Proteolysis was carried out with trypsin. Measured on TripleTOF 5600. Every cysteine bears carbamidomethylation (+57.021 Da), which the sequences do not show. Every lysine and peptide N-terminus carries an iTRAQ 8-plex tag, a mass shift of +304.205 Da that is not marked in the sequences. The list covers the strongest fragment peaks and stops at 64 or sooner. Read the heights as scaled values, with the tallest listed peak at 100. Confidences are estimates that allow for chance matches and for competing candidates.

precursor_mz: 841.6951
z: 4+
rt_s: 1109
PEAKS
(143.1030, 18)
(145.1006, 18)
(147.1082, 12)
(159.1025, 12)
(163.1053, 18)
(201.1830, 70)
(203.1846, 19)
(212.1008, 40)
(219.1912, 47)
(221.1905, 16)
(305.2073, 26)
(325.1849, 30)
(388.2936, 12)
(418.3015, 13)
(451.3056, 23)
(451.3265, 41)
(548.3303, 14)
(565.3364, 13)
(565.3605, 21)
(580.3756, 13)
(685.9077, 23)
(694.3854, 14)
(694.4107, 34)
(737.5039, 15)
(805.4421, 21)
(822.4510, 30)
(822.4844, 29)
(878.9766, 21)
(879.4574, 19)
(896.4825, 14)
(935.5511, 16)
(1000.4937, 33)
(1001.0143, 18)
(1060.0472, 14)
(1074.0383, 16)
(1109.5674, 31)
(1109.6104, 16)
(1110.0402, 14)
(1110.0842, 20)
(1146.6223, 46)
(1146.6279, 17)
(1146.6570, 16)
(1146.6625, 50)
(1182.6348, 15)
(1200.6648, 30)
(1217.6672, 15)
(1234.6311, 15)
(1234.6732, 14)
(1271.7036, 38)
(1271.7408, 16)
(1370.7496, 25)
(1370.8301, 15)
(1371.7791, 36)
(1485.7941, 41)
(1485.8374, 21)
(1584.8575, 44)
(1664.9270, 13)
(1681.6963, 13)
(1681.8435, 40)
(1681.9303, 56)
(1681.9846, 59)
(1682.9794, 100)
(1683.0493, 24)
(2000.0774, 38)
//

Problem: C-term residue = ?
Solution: The residue is lysine (K).

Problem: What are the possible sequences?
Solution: KYGQDAVN[+0.9840]VGDEGGFAPNIQENK
Confidence in the match: 0.90

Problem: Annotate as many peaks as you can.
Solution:
b9 1584.86
y1 451.33
b6 1271.70
y3 694.41
b14²⁺ 1000.49
b16²⁺ 1109.57
PNI internal 325.18
b5 1200.66
y4 822.45
b7²⁺ 685.91
b11²⁺ 878.98
y4-NH3 805.44
y2 565.36
b8 1485.84
y7 1146.63
b15²⁺ 1074.04
y5 935.55
b1 737.50
y8 1217.67
y2-NH3 548.33

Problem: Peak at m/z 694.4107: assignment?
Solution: Peak m/z 694.4107 -> y3: the last 3 residues (ENK), charge 1+.

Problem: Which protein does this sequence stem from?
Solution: phosphopyruvate hydratase (Ahy_B06g082926, A0A444YP26), residues 204 to 226 (shared; other genes: 1).

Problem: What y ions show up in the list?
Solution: y1, y2, y3, y4, y5, y7 and y8.